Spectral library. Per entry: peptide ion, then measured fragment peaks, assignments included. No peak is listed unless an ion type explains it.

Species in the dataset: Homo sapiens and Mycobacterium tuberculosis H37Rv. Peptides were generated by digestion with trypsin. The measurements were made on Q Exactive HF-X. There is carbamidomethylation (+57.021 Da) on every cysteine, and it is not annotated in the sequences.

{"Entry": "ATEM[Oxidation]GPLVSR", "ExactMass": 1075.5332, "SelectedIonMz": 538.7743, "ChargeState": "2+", "x": [102.0550, 145.0970, 155.0820, 173.0920, 175.1190, 262.1510, 284.1240, 361.2200, 506.7740, 571.3560, 628.3780, 711.4170, 716.3220, 775.4150, 840.4580, 904.4500], "RelativeIntensity": [22, 29, 27, 26, 42, 47, 20, 16, 15, 33, 100, 30, 16, 33, 17, 21], "ann": ["immonium E", "a(2)", "b(2)-H2O", "b(2)", "y(1)", "y(2)", "b(3)-H2O", "y(3)", "parent-CH4SO^2+", "y(5)", "y(6)", "y(7)-CH4SO", "b(7)", "y(7)", "y(8)-CH4SO", "y(8)"]}
Estimated confidence: confident, 99%

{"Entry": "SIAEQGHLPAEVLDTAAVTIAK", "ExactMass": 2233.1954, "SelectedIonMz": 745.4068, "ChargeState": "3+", "x": [102.0550, 129.1020, 130.0860, 147.1130, 173.0920, 173.1290, 201.1240, 218.1500, 229.1180, 272.1600, 298.1410, 331.2330, 343.1960, 359.1560, 401.2020, 432.2810, 531.3510, 567.2790, 602.3870, 616.8160, 617.3190, 673.4230, 723.3420, 774.4690, 836.4270, 871.4920, 889.5000, 984.5710, 1002.5850, 1004.5120, 1017.5420, 1101.6460, 1133.5590, 1232.6290, 1398.7850], "RelativeIntensity": [10, 9, 7, 10, 7, 100, 50, 19, 11, 13, 11, 14, 7, 10, 7, 24, 17, 23, 25, 8, 9, 23, 18, 36, 51, 8, 84, 8, 41, 9, 11, 8, 58, 35, 12], "ann": ["immonium E", "y(1)-H2O", "y(1)-NH3", "y(1)", "int TA", "a(2)", "b(2)", "y(2)", "int EV", "b(3)", "int PAE", "y(3)", "int TAAV", "int DTAA", "b(4)", "y(4)", "y(5)", "b(11)^2+", "y(6)", "b(12)^2+", "b(12)^2+ isotope", "y(7)", "b(7)", "y(8)", "b(8)", "y(9)-H2O", "y(9)", "y(10)-H2O", "y(10)", "b(10)", "y(20)^2+", "y(11)", "b(11)", "b(12)", "y(14)"]}
Estimated confidence: confident, 99%